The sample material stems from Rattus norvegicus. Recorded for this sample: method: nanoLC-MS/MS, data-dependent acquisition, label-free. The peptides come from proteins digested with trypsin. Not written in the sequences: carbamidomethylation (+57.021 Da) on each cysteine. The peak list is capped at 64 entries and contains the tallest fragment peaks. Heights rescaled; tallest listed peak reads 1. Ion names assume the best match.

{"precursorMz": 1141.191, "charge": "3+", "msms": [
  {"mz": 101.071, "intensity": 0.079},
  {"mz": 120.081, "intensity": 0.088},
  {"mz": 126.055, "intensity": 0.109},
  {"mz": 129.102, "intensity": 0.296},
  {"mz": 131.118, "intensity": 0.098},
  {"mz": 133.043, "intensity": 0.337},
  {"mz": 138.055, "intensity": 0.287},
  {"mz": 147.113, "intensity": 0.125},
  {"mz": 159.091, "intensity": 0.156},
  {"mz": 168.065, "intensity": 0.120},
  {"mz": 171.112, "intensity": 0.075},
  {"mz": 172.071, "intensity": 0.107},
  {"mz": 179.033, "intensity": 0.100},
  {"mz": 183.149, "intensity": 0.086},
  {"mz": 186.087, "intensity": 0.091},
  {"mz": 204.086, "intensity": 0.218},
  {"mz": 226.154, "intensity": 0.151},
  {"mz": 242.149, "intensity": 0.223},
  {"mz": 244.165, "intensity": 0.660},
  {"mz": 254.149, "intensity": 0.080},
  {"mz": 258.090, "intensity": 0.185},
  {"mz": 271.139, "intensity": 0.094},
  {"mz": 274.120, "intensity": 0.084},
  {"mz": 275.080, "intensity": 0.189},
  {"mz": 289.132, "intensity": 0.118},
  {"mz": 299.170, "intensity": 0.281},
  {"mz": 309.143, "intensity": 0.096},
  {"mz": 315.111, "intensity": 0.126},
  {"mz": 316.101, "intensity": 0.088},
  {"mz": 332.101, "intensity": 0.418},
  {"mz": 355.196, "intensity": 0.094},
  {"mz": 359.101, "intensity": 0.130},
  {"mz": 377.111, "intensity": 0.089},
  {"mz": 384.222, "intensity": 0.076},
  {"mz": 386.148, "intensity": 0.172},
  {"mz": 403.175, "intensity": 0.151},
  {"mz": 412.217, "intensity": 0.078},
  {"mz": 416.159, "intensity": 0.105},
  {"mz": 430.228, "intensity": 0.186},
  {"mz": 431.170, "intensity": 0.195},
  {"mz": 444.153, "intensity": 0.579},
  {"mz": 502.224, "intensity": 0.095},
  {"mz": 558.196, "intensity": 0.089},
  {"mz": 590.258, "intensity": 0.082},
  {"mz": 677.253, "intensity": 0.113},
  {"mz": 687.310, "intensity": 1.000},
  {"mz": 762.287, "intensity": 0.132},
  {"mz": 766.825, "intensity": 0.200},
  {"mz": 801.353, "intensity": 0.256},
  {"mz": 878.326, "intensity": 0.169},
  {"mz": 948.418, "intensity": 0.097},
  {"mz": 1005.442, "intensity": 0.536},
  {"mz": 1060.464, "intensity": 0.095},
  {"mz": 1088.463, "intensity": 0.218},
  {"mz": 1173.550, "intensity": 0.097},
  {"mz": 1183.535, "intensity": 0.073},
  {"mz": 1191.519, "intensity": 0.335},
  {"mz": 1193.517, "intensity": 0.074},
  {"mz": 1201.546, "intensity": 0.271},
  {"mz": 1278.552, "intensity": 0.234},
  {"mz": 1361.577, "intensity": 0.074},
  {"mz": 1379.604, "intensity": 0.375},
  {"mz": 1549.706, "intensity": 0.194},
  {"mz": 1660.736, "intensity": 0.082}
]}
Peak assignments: 101.07 immonium Q; 120.08 immonium F; 129.10 y1-H2O; 133.04 immonium C(cam); 147.11 y1; 159.09 immonium W; 171.11 internal GI; 172.07 internal NG; 186.09 internal QG; 226.15 y2-H2O; 242.15 internal LQ; 244.17 y2; 258.09 internal PC; 271.14 internal NGV; 274.12 internal IC; 275.08 internal CN; 289.13 internal CK; 299.17 internal LQG; 315.11 internal PCG; 332.10 internal CNG; 355.20 y3-H2O; 359.10 b3-H2O; 377.11 b3; 384.22 internal NGVL; 412.22 y4-H2O; 430.23 y4; 431.17 internal CNGV; 444.15 internal PCGE; 590.26 y5; 677.25 b6; 687.31 y6; 766.83 b15 2+; 801.35 y7; 878.33 b9; 948.42 y8; 1005.44 y9; 1060.46 a11; 1088.46 b11; 1173.55 a12; 1183.54 b12-H2O; 1191.52 y10; 1201.55 b12; 1278.55 y11; 1361.58 b13; 1379.60 y12; 1549.71 y14; 1660.74 y15-NH3
Candidate: DTCKGDSGGPLICNGVLQGITSWGFNPCGEPK (0.99)
PTMs: only the fixed ones; Elemental formula: C145H225N41O49S3; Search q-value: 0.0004; Residues the ladder does not order: D1-C3, K4-D6, S7-G9, P10-L11, N14-G15, V16-Q18, G19-I20, G29-E30